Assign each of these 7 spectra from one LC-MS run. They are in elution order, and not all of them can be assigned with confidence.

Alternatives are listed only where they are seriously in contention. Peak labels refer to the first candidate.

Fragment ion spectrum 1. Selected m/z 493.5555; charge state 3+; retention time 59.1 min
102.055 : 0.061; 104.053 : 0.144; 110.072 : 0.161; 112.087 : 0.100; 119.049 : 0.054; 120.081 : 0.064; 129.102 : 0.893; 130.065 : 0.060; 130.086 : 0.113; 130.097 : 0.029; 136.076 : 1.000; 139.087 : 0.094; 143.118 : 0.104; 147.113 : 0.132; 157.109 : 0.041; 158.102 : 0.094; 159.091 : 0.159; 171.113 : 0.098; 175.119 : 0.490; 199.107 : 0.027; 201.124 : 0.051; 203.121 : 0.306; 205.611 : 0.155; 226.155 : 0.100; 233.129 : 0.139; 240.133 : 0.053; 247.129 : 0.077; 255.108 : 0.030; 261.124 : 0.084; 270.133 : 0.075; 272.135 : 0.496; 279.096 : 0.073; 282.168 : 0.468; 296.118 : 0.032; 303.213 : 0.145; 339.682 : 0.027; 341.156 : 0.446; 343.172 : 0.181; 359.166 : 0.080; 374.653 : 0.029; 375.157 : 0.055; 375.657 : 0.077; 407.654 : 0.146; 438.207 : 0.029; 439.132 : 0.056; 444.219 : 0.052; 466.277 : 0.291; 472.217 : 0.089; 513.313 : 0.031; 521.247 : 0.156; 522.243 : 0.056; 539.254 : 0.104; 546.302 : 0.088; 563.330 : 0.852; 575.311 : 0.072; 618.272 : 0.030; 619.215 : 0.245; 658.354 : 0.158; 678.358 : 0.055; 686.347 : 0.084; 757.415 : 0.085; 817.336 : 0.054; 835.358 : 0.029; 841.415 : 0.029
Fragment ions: imm R-NH3 = 112.087, imm Y = 136.076, y_1-H2O = 157.109, int(PT-CO) = 171.113, y_1 = 175.119, int(PT) = 199.107, int(PY-CO) = 233.129, b_2-NH3 = 255.108, int(PY) = 261.124, b_5-H3PO4++ = 270.133, b_2 = 272.135, int(YD) = 279.096, y_4++ = 282.168, y_2 = 303.213, y_5++ = 339.682, b_3-H3PO4 = 341.156, b_4-H3PO4 = 438.207, b_3 = 439.132, y_3 = 466.277, b_5-H3PO4 = 539.254, y_4-NH3 = 546.302, y_4 = 563.330, y_5 = 678.358, y_6 = 841.415
Leading candidate: RDS(ph)PTYDPYKR with an M+1 precursor
Confidence: 95%
Protein match: CLK4-associating serine/arginine rich protein (CLASRP, Q8N2M8)
Residues: 292-302
Taxon: Homo sapiens
Neutral mass: 1477.645 Da (M+1 peak)

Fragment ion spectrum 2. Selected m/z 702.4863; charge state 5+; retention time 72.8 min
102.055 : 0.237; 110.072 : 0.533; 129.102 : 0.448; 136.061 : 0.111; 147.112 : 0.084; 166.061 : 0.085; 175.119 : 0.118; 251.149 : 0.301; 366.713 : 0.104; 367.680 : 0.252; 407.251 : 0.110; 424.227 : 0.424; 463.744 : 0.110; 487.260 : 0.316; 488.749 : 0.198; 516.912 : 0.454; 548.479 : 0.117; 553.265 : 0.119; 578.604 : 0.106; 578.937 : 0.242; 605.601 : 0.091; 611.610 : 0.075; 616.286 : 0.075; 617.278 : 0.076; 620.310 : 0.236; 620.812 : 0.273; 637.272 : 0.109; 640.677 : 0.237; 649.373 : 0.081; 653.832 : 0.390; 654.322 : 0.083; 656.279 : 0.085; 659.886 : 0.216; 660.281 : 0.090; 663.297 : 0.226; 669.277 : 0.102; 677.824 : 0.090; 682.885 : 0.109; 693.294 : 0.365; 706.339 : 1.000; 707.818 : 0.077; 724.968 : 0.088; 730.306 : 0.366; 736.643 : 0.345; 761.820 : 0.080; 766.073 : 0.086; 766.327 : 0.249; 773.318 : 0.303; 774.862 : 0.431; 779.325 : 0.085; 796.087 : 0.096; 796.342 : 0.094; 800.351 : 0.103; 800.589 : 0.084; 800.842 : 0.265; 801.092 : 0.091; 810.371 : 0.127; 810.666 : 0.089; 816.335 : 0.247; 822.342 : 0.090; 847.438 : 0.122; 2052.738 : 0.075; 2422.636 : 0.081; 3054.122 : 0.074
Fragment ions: imm E = 102.055, imm H = 110.072, y_1 = 175.119, b_2 = 251.149, b_6-H3PO4++ = 366.713, b_3 = 407.251, b_7-H3PO4++ = 424.227, y_8++ = 463.744, y_4 = 487.260, b_8-H3PO4++ = 488.749, y_14+++ = 516.912, b_9-H3PO4++ = 553.265, y_16+++ = 578.604, y_16+++ M+1 = 578.937, y_11++ = 620.310, y_11++ M+1 = 620.812, b_5 = 649.373, y_12++ = 677.824, y_13++ = 706.339, y_14++ = 774.862, b_7-H3PO4 = 847.438
Leading candidate: LHRIET(ph)DEEES(ph)C(cam)DNAHGDANQPARDSQPR with an M+1 precursor
Confidence: 90%
Other candidates: LHRIET(ph)DEEES(ph)C(cam)DN(deam)AHGDANQPARDSQPR (10%)
The extra dalton could be deamidation or an isotope peak.
Protein match: Remodeling and spacing factor 1 (RSF1, Q96T23)
Residues: 1300-1328
Taxon: Homo sapiens
Neutral mass: 3507.395 Da (M+1 peak)

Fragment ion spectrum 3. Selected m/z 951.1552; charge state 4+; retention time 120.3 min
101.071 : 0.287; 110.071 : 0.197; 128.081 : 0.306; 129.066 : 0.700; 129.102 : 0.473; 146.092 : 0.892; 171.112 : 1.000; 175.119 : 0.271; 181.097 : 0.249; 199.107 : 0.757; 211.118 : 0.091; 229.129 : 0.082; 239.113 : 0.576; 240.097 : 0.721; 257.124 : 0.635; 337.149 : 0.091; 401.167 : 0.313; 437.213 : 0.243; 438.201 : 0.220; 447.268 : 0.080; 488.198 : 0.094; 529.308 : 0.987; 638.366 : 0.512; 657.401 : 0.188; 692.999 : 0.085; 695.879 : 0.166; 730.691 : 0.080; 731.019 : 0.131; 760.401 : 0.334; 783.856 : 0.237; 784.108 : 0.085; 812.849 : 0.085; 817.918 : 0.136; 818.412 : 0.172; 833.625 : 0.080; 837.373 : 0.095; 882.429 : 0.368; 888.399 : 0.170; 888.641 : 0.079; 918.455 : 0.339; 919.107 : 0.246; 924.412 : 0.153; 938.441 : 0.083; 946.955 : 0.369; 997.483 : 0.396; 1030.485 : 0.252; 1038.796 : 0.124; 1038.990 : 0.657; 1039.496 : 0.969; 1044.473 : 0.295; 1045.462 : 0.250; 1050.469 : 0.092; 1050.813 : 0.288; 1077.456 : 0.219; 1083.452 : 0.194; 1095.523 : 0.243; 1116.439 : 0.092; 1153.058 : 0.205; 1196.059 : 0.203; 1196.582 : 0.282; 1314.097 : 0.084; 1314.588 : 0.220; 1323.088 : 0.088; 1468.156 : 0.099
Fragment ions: a_1 = 101.071, imm H = 110.071, int(PT-CO) = 171.112, y_1 = 175.119, int(PT-H2O) = 181.097, int(PT) = 199.107, a_2 = 229.129, b_2-H2O = 239.113, b_2-NH3 = 240.097, b_2 = 257.124, b_3-NH3 = 337.149, b_4-H2O = 437.213, b_4-NH3 = 438.201, y_8++ = 447.268, y_5 = 529.308, y_11++ = 638.366, y_6 = 657.401, y_12++ = 695.879, y_13++ = 760.401, y_14++ = 817.918, y_14++ M+1 = 818.412, b_8-H3PO4 = 837.373, y_15++ = 882.429, y_16-NH3++ = 938.441, y_16++ = 946.955, y_17++ = 997.483, y_18-H3PO4++ = 1038.990, y_18-H3PO4++ M+1 = 1039.496, y_28+++ = 1083.452
Leading candidate: QQPTPTS(ph)DSSSDSNLT(ph)TEEDEDRPEVHKPISGR with an M+2 precursor
Confidence: 10%
Other candidates: QQPTPTSDS(ph)SSDSNLT(ph)TEEDEDRPEVHKPISGR with an M+2 precursor (10%); QQPTPTSDSSS(ph)DSNLT(ph)TEEDEDRPEVHKPISGR with an M+2 precursor (10%); QQPTPTSDSS(ph)SDSNLT(ph)TEEDEDRPEVHKPISGR with an M+2 precursor (5%)
The fragments leave the site open.
Neutral mass: 3800.592 Da (M+2 peak)

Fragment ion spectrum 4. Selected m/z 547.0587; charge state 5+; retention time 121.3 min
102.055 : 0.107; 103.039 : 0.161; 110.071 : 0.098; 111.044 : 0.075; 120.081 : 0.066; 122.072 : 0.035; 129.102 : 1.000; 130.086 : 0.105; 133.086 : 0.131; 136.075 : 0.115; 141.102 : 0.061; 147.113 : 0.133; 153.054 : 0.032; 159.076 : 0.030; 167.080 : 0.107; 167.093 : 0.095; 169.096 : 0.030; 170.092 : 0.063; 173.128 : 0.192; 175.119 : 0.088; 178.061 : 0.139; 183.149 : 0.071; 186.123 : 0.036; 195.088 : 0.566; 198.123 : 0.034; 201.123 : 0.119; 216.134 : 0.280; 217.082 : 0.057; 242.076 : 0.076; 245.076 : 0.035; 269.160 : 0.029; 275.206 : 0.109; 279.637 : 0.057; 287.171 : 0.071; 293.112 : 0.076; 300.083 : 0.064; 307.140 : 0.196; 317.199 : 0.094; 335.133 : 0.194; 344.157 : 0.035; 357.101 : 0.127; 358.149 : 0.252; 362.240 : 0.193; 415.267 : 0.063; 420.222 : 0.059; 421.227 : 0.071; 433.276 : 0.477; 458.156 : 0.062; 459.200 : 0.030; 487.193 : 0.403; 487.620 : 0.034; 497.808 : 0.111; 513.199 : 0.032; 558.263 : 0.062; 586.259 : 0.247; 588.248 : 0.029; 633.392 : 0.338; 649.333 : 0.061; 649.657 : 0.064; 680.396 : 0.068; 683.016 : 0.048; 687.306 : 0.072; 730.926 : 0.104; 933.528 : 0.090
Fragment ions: imm E = 102.055, imm H = 110.071, y_1-H2O = 129.102, y_1-NH3 = 130.086, imm Y = 136.075, y_1 = 147.113, int(TG) = 159.076, a_2 = 167.093, int(VT-CO) = 173.128, int(GK) = 186.123, b_2 = 195.088, int(SK-H2O) = 198.123, int(VT) = 201.123, int(SK) = 216.134, int(DE-CO) = 217.082, int(DE) = 245.076, int(TGK-H2O) = 269.160, y_2 = 275.206, int(TGK) = 287.171, int(YE) = 293.112, y_6++ = 317.199, b_6++ = 344.157, b_3 = 358.149, y_3 = 362.240, y_4-H2O = 415.267, y_4 = 433.276, a_4 = 459.200, b_4 = 487.193, y_15+++ = 487.620, a_5 = 558.263, b_5 = 586.259, y_6 = 633.392, y_14++ = 680.396, b_6 = 687.306, y_15++ = 730.926, y_10 = 933.528
Leading candidate: GHYEVTGS(ph)DDETGKLQGSGVSLASKK with an M+1 precursor
Confidence: 95%
Protein match: Neuroblast differentiation-associated protein AHNAK (AHNAK, Q09666)
Residues: 5834-5859
Taxon: Homo sapiens
Neutral mass: 2730.257 Da (M+1 peak)

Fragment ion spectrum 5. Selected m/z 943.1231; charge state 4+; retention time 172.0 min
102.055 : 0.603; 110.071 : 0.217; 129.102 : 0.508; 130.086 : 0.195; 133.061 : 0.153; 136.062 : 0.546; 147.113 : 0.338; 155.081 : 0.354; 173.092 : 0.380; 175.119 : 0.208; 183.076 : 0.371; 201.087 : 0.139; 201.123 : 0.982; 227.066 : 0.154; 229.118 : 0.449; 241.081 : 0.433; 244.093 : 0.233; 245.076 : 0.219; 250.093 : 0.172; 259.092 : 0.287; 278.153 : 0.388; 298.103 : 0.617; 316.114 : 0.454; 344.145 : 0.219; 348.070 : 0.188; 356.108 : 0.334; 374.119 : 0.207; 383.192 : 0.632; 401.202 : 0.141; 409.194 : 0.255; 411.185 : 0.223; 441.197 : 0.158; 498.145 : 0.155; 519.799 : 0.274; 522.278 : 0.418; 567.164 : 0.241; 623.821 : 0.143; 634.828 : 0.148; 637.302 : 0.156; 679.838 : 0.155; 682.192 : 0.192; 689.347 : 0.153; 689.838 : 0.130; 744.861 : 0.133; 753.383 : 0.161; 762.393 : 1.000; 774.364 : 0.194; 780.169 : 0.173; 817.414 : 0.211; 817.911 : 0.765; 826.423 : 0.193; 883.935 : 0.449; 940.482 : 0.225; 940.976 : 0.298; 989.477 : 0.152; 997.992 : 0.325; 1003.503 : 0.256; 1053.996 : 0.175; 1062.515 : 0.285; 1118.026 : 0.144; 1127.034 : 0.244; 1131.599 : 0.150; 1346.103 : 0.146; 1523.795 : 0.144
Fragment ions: a_1 = 102.055, imm H = 110.071, y_1-H2O = 129.102, y_1-NH3 = 130.086, y_1 = 147.113, a_2 = 173.092, b_2-H2O = 183.076, b_2 = 201.087, int(DI-CO) = 201.123, int(DE-H2O) = 227.066, int(DI) = 229.118, int(EE-H2O) = 241.081, int(DQ) = 244.093, int(DE) = 245.076, int(EE) = 259.092, y_2 = 278.153, b_3-H2O = 298.103, b_3 = 316.114, int(DID) = 344.145, int(EED-H2O) = 356.108, int(EED) = 374.119, y_3 = 409.194, b_4-H2O = 411.185, y_4 = 522.278, y_10++ = 634.828, y_5 = 637.302, y_13-H2O++ = 753.383, y_13++ = 762.393, y_6 = 774.364, y_14-H2O++ = 817.414, y_14-NH3++ = 817.911, y_14++ = 826.423, y_15++ = 883.935, y_16++ = 940.482, y_16++ M+1 = 940.976, y_17-NH3++ = 989.477, y_17++ = 997.992, y_8 = 1003.503, y_18-NH3++ = 1053.996, y_18++ = 1062.515, y_19-H2O++ = 1118.026, y_19++ = 1127.034, y_9 = 1131.599
Leading candidate: EADIDS(ph)S(ph)DES(ph)DIEEDIDQPSAHKTKHDLMMK
Confidence: 90%
Protein match: Cleavage and polyadenylation specificity factor subunit 2 (CPSF2, Q9P2I0)
Residues: 414-444
Taxon: Homo sapiens
Neutral mass: 3768.463 Da

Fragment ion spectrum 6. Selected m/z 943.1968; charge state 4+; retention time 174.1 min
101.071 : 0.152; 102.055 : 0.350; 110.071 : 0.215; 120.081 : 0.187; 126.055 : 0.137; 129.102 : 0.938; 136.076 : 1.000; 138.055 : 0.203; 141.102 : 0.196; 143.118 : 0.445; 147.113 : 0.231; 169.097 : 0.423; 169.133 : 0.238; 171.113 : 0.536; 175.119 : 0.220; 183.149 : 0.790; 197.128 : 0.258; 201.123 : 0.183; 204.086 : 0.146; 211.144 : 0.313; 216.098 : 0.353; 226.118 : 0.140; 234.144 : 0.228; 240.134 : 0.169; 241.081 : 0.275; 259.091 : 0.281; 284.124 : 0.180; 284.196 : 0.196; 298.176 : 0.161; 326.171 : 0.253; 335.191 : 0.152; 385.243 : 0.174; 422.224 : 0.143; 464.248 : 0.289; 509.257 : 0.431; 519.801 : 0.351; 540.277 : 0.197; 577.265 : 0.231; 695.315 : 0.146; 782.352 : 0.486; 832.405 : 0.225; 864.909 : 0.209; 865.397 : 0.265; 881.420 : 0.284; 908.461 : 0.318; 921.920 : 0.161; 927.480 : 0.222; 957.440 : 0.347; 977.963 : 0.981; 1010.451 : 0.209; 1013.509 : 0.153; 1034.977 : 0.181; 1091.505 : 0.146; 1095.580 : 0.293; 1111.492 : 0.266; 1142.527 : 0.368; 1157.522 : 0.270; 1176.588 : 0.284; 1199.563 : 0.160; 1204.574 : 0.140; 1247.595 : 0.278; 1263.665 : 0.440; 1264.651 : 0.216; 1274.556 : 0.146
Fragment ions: imm Q = 101.071, imm E = 102.055, imm F = 120.081, y_1-H2O = 129.102, imm Y = 136.076, a_2 = 143.118, y_1 = 147.113, b_2 = 171.113, int(PI-CO) = 183.149, int(IS) = 201.123, int(PI) = 211.144, int(SQ) = 216.098, y_2 = 234.144, int(PEG) = 284.124, b_3 = 284.196, int(PIS) = 298.176, y_3 = 335.191, b_4 = 385.243, y_4 = 422.224, y_5 = 509.257, int(PISQN) = 540.277, y_7 = 695.315, y_8 = 782.352, y_17++ = 864.909, y_9 = 881.420, y_19++ = 977.963, y_10 = 1010.451, b_10-H3PO4 = 1013.509, y_20++ = 1034.977, b_10 = 1111.492, y_22++ = 1142.527, y_11 = 1157.522, b_11-H3PO4 = 1176.588, y_24++ = 1247.595, b_11 = 1274.556
Leading candidate: AVLTSQKS(ph)SEYPISQNPEGLSADKFEVSADSSTSK with an M+2 precursor
Confidence: 50%
Other candidates: AVLTS(ph)QKSSEYPISQNPEGLSADKFEVSADSSTSK with an M+2 precursor (25%); AVLTSQKSS(ph)EYPISQNPEGLSADKFEVSADSSTSK with an M+2 precursor (20%)
The fragments leave the site open.
Protein match: Breast cancer type 1 susceptibility protein (BRCA1, P38398)
Residues: 1453-1487
Taxon: Homo sapiens
Neutral mass: 3768.758 Da (M+2 peak)

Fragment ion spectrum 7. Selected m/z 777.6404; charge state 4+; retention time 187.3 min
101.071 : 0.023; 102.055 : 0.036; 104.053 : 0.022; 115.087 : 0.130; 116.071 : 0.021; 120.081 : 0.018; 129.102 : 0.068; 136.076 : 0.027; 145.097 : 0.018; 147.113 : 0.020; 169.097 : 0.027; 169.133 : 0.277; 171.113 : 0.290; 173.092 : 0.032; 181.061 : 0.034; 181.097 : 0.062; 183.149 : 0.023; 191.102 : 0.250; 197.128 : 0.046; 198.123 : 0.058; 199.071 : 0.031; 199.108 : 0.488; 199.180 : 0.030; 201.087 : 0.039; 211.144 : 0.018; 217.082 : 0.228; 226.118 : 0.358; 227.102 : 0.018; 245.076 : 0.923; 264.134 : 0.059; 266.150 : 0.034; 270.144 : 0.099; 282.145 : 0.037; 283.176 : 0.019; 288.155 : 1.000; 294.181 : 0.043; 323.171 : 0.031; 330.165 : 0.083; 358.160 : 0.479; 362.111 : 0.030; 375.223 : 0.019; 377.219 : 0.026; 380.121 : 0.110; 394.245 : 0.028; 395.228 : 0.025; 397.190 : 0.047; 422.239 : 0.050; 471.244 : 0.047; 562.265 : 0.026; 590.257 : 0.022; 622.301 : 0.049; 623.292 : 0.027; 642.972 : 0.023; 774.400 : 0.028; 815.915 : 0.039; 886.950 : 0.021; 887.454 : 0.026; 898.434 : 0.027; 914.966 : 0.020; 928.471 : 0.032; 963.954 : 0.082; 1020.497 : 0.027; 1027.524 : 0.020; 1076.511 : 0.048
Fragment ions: imm Q = 101.071, imm E = 102.055, imm M = 104.053, int(PA) = 169.097, int(PV-CO) = 169.133, int(PT-CO) = 171.113, y_2-H2O = 173.092, int(PT-H2O) = 181.097, int(LP-CO) = 183.149, y_2 = 191.102, int(PV) = 197.128, int(PQ-CO) = 198.123, int(PT) = 199.108, int(LP) = 211.144, a_2 = 217.082, int(PQ) = 226.118, int(PE) = 227.102, b_2 = 245.076, int(PPA) = 266.150, y_3-H2O = 270.144, int(GKP) = 283.176, y_3 = 288.155, int(PVP) = 294.181, int(PQP) = 323.171, a_3 = 330.165, b_3 = 358.160, int(PTT(ph)-H2O) = 362.111, int(PTT(ph)) = 380.121, int(PVPT) = 395.228, int(PPAM) = 397.190, int(PQPV) = 422.239, b_4 = 471.244, int(PTT(ph)PI) = 590.257, int(PPAMPQ) = 622.301
Leading candidate: DEILPTT(ph)PISEQKGGKPEPPAMPQPVPTA with an M+2 precursor
Confidence: 40%
Other candidates: DEILPT(ph)TPISEQKGGKPEPPAMPQPVPTA with an M+2 precursor (10%); DEILPTTPIS(ph)EQKGGKPEPPAMPQPVPTA with an M+2 precursor (10%)
The fragments leave the site open.
Neutral mass: 3106.532 Da (M+2 peak)

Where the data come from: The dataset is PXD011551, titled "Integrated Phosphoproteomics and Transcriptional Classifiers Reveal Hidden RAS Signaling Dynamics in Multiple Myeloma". Origin (species): Homo sapiens. Experimental condition: health: multiple myeloma; strain: AMO-1; extract: phosphopeptide enrichment (Fe3+-IMAC). Digestion protease: trypsin. MS instrument: Q Exactive Plus | fragmentation: HCD.